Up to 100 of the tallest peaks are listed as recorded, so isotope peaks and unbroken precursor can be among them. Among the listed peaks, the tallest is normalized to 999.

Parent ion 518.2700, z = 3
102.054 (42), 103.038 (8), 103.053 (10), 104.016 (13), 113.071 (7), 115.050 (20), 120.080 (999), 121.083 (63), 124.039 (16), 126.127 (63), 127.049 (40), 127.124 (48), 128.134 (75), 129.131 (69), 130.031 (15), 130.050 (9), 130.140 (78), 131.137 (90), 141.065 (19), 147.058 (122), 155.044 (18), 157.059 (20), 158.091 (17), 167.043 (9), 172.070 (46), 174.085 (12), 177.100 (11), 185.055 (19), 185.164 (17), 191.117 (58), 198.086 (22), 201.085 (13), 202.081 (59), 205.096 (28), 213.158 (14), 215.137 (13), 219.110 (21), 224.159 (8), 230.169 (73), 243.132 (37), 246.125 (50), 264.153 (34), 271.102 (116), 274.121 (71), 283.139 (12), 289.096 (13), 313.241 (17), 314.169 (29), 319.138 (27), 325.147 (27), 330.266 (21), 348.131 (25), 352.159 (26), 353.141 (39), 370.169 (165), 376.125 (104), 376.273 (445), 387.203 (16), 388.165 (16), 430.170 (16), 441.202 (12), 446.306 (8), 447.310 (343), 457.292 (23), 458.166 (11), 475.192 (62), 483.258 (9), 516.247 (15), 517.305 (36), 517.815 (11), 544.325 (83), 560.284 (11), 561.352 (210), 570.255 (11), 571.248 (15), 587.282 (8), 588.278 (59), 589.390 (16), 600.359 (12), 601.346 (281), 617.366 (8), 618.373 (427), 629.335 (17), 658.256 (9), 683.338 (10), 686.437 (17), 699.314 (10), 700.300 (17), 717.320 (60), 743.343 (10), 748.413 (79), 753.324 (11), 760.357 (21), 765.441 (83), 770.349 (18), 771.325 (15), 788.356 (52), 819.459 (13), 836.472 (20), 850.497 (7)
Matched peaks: 102.054 -> imm E, 120.080 -> imm F, 121.083 -> imm F iso1, 126.127 -> reporter, 127.124 -> reporter, 128.134 -> reporter, 129.131 -> reporter, 130.140 -> reporter, 131.137 -> reporter, 172.070 -> GN internal, 174.085 -> a2, 177.100 -> FG-CO internal, 185.055 -> b2-NH3, 185.164 -> VL-CO internal, 191.117 -> AF-CO internal, 201.085 -> EA internal, 202.081 -> b2, 205.096 -> FG internal, 213.158 -> VL internal, 215.137 -> LE-CO internal, 219.110 -> AF internal, 224.159 -> y2²⁺, 230.169 -> cleaved tag, 243.132 -> LE internal, 246.125 -> C(+71.04)V-CO internal, 274.121 -> C(+71.04)V internal, 289.096 -> NC(+71.04) internal, 314.169 -> LEA internal, 319.138 -> FGN internal, 348.131 -> a3, 376.125 -> b3, 376.273 -> y1, 387.203 -> C(+71.04)VL internal, 388.165 -> NC(+71.04)V internal, 447.310 -> y2, 458.166 -> b4-NH3, 475.192 -> b4, 483.258 -> y7²⁺, 516.247 -> C(+71.04)VLE internal, 544.325 -> y3-NH3, 560.284 -> a5, 561.352 -> y3, 571.248 -> b5-NH3, 588.278 -> b5, 600.359 -> y4-H2O, 601.346 -> y4-NH3, 618.373 -> y4, 699.314 -> b6-H2O, 717.320 -> b6, 748.413 -> y5-NH3, 760.357 -> a7, 765.441 -> y5, 770.349 -> b7-H2O, 771.325 -> b7-NH3, 788.356 -> b7, 836.472 -> y6
Putative IDs:
1. SNC(+71.04)VLEAFGNAK(+229.16) - high, 99%
Formula: C64[13C]4H110N17[15N]O21S
Monoisotopic mass: 1551.7918 Da
Error: -2.3 ppm
Share of listed intensity explained: 81%
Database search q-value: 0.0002
Protein: Unconventional myosin-Id (Myo1d, Q5SYD0)
Protein positions: 141-152
Taxon: Mus musculus

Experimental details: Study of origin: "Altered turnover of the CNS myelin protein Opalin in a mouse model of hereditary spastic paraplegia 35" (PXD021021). The origin of the sample is Mus musculus. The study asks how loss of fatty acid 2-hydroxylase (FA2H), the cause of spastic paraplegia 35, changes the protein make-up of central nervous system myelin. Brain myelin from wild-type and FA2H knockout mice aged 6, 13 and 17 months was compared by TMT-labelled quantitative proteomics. Recorded for this sample: material: brain myelin; mixed conditions: wild type and FA2H knockout at 6, 13 and 17 months. Proteins were digested with trypsin. Recorded on LTQ Orbitrap Velos. Where isotope peaks gave a fragment's charge, it was converted to its singly charged m/z.